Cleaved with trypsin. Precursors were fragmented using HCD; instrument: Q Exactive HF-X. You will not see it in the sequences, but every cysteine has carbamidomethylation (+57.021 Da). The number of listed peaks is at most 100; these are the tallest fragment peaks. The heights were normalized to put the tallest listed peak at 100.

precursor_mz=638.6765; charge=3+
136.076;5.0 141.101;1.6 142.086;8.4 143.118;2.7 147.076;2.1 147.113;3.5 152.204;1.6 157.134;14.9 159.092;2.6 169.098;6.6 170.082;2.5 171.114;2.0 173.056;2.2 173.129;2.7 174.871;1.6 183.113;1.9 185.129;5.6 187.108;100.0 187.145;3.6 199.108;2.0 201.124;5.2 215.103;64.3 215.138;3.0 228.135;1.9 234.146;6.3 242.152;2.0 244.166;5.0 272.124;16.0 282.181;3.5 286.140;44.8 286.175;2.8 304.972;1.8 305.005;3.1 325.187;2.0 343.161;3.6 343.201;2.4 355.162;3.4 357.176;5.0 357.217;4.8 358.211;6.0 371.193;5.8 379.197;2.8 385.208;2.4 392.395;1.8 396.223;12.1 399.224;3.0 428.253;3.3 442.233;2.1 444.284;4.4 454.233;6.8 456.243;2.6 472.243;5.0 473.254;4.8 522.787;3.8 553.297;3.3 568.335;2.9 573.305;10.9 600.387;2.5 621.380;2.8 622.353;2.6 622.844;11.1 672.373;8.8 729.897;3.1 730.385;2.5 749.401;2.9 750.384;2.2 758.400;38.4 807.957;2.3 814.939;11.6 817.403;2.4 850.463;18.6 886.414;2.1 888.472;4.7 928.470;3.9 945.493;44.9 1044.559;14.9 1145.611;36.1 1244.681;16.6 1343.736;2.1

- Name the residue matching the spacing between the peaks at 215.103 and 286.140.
  The spacing comes out at 71.037. That corresponds to alanine (A), residue mass 71.037.

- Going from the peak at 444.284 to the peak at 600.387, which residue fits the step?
  With a residue mass of 156.101, arginine (R) matches the gap of 156.103.

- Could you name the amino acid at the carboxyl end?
  Lysine, K.

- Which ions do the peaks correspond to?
  143.118 is int. VA-CO | 147.113 is y1 | 157.134 is int. AI-CO | 171.114 is int. VA | 173.056 is int. GD | 173.129 is int. VT-CO | 183.113 is int. VT-H2O | 185.129 is int. AI | 187.108 is a2 | 201.124 is int. VT | 215.103 is b2 | 234.146 is y2 | 242.152 is int. AIG | 272.124 is int. GDV | 286.140 is b3 | 357.176 is int. AIGD | 371.193 is int. GDVV | 385.208 is int. IGDV | 399.224 is b4 | 428.253 is a5 | 444.284 is y4 | 456.243 is b5 | 473.254 is y8 2+ | 522.787 is y9 2+ | 573.305 is y10 2+ | 600.387 is y5 | 622.844 is y11 2+ | 672.373 is y12 2+ | 729.897 is y13 2+ | 749.401 is y14-H2O 2+ | 758.400 is y14 2+ | 814.939 is y15 2+ | 850.463 is y16 2+ | 888.472 is y7 | 928.470 is y8-NH3 | 945.493 is y8 | 1044.559 is y9 | 1145.611 is y10 | 1244.681 is y11 | 1343.736 is y12

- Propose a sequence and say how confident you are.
  DVAIGDVVTVGQCRPLSK
Assignment confidence: 99%

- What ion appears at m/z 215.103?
  The peak at m/z 215.103 is b2: the first 2 residues (DV), charge 1+.

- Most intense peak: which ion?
  The ion at m/z 187.108 is a2, corresponding to the first 2 residues (DV), charge 1+, minus CO.

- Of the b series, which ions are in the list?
  b2, b3, b4 and b5.